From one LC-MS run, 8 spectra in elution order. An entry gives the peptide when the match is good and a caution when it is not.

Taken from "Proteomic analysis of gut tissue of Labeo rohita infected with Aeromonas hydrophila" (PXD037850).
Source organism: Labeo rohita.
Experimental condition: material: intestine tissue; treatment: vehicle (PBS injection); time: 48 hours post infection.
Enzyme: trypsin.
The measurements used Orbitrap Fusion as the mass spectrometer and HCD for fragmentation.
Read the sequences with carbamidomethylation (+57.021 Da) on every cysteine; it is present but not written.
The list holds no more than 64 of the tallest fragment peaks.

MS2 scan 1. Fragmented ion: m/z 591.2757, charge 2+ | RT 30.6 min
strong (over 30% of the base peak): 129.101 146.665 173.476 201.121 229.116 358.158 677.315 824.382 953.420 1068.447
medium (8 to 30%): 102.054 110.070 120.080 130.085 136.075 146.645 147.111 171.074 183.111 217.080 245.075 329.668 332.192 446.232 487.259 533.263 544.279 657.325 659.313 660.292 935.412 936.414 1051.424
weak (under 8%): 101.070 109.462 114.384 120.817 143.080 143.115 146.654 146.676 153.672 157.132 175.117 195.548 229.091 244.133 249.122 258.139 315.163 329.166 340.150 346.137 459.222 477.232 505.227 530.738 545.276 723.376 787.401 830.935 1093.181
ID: IDEFSGSNNAK
Reliability: 99%
Other candidates: none in contention
Taxon: Labeo rohita; Observed mass: 1180.537 Da
Labelled peaks: 102.054: E immonium | 120.080: F immonium | 129.101: y1-H2O | 130.085: y1-NH3 | 147.111: y1 | 201.121: a2 | 217.080: internal-DE-CO | 229.091: internal-NN | 229.116: b2 | 245.075: internal-DE | 315.163: y3-NH3 | 332.192: y3 | 340.150: b3-H2O | 358.158: b3 | 446.232: y4 | 477.232: a4 | 505.227: b4 | 533.263: y5 | 660.292: y7-NH3 | 677.315: y7 | 824.382: y8 | 935.412: y9-H2O | 953.420: y9 | 1051.424: y10-NH3 | 1068.447: y10

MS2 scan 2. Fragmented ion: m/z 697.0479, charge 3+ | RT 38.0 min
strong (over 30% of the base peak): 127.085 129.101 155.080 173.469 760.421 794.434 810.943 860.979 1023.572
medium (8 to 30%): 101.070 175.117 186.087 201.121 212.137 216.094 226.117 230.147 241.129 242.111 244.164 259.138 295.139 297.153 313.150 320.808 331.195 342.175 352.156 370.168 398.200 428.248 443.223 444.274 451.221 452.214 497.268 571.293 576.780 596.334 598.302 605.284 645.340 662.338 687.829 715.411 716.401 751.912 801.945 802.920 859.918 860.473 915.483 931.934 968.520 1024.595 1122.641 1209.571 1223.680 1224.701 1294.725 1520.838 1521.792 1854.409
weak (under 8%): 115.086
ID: GPSQVTPQATVTKPTPAPSPK
Reliability: 99%
Other candidates: none in contention
Taxon: Labeo rohita; Observed mass: 2088.122 Da
Labelled peaks: 101.070: Q immonium | 127.085: a2 | 129.101: y1-H2O | 155.080: b2 | 201.121: internal-VT | 212.137: internal-TK-H2O | 216.094: internal-SQ | 226.117: internal-PQ | 230.147: internal-TK | 242.111: b3 | 244.164: y2 | 295.139: internal-PSQ-H2O | 297.153: internal-PQA | 313.150: internal-PSQ | 331.195: y3 | 342.175: a4 | 352.156: b4-H2O | 370.168: b4 | 398.200: internal-TPQA | 428.248: y4 | 451.221: b5-H2O | 452.214: b5-NH3 | 497.268: internal-PQATV | 596.334: y6 | 751.912: y15-NH3^2+ | 760.421: y15^2+ | 794.434: y8 | 801.945: y16-H2O^2+ | 810.943: y16^2+ | 860.473: y17^2+ | 860.979: y17^2+ 13C | 1023.572: y10 | 1122.641: y11 | 1223.680: y12 | 1294.725: y13

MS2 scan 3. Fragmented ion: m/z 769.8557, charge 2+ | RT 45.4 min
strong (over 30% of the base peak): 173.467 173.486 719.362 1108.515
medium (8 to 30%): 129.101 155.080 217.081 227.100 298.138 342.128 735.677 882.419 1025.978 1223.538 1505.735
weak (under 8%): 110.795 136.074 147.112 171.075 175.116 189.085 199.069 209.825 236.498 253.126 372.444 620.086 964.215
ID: DTVDPEYPTTTGSR
Reliability: 90%
Other candidates: none in contention
Taxon: Labeo rohita; Observed mass: 1537.697 Da
Labelled peaks: 136.074: Y immonium | 175.116: y1 | 189.085: a2 | 199.069: b2-H2O | 217.081: b2 | 298.138: b3-H2O | 342.128: internal-DPE | 719.362: y7 | 882.419: y8 | 1108.515: y10 | 1223.538: y11

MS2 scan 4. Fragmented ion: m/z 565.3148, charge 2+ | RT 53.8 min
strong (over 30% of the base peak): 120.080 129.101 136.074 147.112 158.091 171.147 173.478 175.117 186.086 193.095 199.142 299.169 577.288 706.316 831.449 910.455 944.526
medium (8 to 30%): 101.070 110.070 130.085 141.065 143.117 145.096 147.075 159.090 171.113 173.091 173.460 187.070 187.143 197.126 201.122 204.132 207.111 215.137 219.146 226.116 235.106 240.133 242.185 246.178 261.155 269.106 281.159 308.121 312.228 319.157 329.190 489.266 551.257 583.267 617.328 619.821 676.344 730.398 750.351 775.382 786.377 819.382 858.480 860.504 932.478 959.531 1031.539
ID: NALTLQDLNK
Reliability: 99%
Other candidates: none in contention
Observed mass: 1128.615 Da
Labelled peaks: 101.070: Q immonium | 129.101: y1-H2O | 130.085: y1-NH3 | 147.112: y1 | 158.091: a2 | 186.086: b2 | 261.155: y2 | 281.159: b3-H2O | 299.169: b3 | 489.266: y4 | 617.328: y5 | 730.398: y6 | 831.449: y7 | 944.526: y8

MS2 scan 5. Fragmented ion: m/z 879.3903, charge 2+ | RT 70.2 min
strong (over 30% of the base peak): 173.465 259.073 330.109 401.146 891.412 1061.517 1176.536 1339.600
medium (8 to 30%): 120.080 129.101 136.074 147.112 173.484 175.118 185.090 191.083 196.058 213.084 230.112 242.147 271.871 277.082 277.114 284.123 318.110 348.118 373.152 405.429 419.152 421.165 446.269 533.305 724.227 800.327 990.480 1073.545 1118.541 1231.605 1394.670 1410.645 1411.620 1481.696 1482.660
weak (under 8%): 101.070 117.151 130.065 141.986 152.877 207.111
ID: EM[Oxidation]AAYDAVNDESWLK
Reliability: 99%
Other candidates: none in contention
Taxon: Labeo rohita; Observed mass: 1756.766 Da
Labelled peaks: 129.101: y1-H2O | 136.074: Y immonium | 147.112: y1 | 213.084: b2-CH4SO | 259.073: b2-H2O | 277.082: b2 | 284.123: b3-CH4SO | 330.109: b3-H2O | 348.118: b3 | 401.146: b4-H2O | 419.152: b4 | 421.165: internal-AAYD | 446.269: y3 | 533.305: y4 | 891.412: y7 | 990.480: y8 | 1061.517: y9 | 1176.536: y10 | 1339.600: y11 | 1410.645: y12 | 1481.696: y13

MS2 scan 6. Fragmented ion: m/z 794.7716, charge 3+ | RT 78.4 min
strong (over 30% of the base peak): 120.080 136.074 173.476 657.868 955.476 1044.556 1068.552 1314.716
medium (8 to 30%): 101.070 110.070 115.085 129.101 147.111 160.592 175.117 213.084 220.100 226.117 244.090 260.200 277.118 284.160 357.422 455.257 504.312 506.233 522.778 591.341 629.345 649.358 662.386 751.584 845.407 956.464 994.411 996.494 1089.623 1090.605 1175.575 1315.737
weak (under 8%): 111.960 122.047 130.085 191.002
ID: KVENEVQAGIPQGGSLLASPFLK
Reliability: 90%
Other candidates: none in contention
Taxon: Labeo rohita; Observed mass: 2381.293 Da
Labelled peaks: 101.070: Q immonium | 120.080: F immonium | 129.101: y1-H2O | 130.085: y1-NH3 | 147.111: y1 | 260.200: y2 | 504.312: y4 | 591.341: y5 | 649.358: y13-NH3^2+ | 657.868: y13^2+ | 662.386: y6 | 955.476: b9 | 1068.552: b10 | 1089.623: y11 | 1314.716: y13

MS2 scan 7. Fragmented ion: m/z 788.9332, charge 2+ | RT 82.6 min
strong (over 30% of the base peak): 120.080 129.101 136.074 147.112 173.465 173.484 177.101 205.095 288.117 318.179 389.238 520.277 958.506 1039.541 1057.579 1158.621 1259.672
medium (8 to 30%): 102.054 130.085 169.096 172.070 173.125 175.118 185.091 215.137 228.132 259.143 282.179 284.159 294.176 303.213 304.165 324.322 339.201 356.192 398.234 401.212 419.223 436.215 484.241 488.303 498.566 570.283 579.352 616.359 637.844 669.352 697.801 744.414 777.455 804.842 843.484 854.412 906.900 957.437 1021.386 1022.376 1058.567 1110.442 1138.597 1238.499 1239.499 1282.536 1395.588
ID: GFITTVDVQQVLEK
Reliability: 99%
Other candidates: none in contention
Observed mass: 1575.852 Da
Labelled peaks: 102.054: E immonium | 120.080: F immonium | 129.101: y1-H2O | 130.085: y1-NH3 | 147.112: y1 | 177.101: a2 | 205.095: b2 | 215.137: internal-IT | 228.132: internal-VQ | 318.179: b3 | 356.192: internal-VQQ | 389.238: y3 | 401.212: b4-H2O | 419.223: b4 | 488.303: y4 | 520.277: b5 | 616.359: y5 | 744.414: y6 | 843.484: y7 | 958.506: y8 | 1057.579: y9 | 1158.621: y10 | 1259.672: y11

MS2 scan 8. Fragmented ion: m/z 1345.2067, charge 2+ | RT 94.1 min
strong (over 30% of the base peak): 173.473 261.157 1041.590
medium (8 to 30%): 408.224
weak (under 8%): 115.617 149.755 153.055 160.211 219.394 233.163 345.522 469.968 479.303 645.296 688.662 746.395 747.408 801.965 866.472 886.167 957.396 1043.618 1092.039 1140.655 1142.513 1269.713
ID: IFFVPAAGGTEAMEQVPGAQTSIVLR
Reliability: 60%
Other candidates: other - 40%
Observed mass: 2688.399 Da
Labelled peaks: 233.163: a2 | 261.157: b2 | 408.224: b3 | 1041.590: y10 | 1092.039: y22^2+ | 1140.655: y11